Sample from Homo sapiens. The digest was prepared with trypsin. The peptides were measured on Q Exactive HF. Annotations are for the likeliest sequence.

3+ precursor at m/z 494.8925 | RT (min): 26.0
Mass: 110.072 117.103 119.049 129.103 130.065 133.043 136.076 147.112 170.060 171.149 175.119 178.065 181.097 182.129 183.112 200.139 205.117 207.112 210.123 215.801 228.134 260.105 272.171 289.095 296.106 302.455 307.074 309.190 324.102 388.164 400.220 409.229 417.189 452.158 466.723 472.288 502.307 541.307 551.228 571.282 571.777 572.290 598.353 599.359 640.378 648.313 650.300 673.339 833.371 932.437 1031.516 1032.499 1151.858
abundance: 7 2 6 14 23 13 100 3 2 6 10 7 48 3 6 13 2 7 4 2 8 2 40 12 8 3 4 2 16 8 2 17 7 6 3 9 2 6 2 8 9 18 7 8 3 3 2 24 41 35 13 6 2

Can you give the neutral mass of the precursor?
The expression (m/z − 1.00728) × 3 evaluates to 1481.656 Da.

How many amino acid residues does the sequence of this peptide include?
Peptide length = 11 residues.

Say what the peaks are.
y1 +R	175.119
y2 +P	272.171
y3 +H	409.229
y3 2+	205.117
y4 +Y	572.290
y5 +T	673.339
y6 +C(cam)	833.371
y6 2+	417.189
y7 +V	932.437
y7 2+	466.723
y8 +V	1031.516
b2 +YC(cam)	324.102
b3 +Q	452.158
b4 +V	551.228
b5 +V	650.300
y9-H2O 2+	571.282
y9-NH3 2+	571.777
a2	296.106
QV-CO internal	200.139
QV internal	228.134
VC(cam) internal	260.105
C(cam)Q internal	289.095
C(cam)QV internal	388.164
H immonium	110.072
C(cam) immonium	133.043
Y immonium	136.076

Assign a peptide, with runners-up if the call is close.
- YC(cam)QVVC(cam)TYHPR - 99%

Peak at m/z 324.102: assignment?
Assignment for m/z 324.102: b2, i.e. the first 2 residues (YC), charge 1+.